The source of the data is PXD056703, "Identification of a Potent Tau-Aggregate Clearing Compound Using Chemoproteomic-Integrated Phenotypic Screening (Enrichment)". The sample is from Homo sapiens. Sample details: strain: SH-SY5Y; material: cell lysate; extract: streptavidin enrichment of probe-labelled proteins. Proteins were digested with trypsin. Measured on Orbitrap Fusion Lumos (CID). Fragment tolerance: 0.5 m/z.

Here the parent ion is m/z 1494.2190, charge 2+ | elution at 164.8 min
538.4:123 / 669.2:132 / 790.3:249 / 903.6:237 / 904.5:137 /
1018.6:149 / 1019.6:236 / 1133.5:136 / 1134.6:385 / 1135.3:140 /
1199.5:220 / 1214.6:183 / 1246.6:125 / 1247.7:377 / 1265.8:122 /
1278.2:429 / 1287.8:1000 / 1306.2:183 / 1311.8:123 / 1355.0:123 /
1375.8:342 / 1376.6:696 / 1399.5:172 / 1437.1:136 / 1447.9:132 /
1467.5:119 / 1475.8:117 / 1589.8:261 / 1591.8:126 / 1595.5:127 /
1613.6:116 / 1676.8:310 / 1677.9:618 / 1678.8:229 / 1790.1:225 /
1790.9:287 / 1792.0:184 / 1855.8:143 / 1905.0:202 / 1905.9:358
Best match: DGELPVEDDIDLSDVELDDLGK(+229.16)DEL - near certain
Calculated monoisotopic mass: 2986.4233 Da | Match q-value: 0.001 | Protein: Protein disulfide-isomerase A6 (PDIA6, Q15084) | Stretches of unproven order: G2-I10, D14-V15, G21-L25
Interpreted peaks:
- 790.3: y5
- 903.6: y6
- 1018.6: y7
- 1133.5: y8
- 1246.6: y9
- 1375.8: y10
- 1589.8: y12
- 1676.8: y13
- 1790.1: y14
- 1905.0: y15
- 1437.1: y24²⁺
- 1311.8: b12
- 1278.2: y21-H2O²⁺
- 904.5: y6 M+1
- 1790.9: y14 M+1